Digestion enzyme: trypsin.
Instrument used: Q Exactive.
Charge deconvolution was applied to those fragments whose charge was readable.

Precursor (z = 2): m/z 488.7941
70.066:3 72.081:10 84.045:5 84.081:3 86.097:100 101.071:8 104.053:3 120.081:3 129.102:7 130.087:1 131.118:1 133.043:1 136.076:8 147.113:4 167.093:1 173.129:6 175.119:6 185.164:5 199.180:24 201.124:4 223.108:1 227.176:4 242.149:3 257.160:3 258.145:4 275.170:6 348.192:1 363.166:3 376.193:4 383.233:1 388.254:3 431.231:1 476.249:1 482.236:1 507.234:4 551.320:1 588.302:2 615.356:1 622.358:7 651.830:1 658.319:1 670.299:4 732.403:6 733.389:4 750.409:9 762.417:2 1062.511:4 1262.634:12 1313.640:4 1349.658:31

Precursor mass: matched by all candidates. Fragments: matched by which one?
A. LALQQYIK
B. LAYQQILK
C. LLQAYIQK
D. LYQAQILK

Option C: LLQAYIQK. Ion types: b and y; matched: 2 for A, 3 for B, 7 for C and 2 for D.

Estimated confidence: secure, 99%
Peaks accounted for: 84.05: Imm-Q-NH3, 84.08: Imm-K-NH3, 86.10: Imm-L/I, 101.07: Imm-Q, 129.10: y1-H2O, 130.09: y1-NH3, 136.08: Imm-Y, 147.11: y1, 199.18: a2, 227.18: b2, 242.15: int LQ, 257.16: y2-H2O, 258.15: y2-NH3, 275.17: y2, 348.19: int AYI, 363.17: int QAY, 388.25: y3, 476.25: int LQAY, 551.32: y4, 622.36: y5, 733.39: y6-NH3, 750.41: y6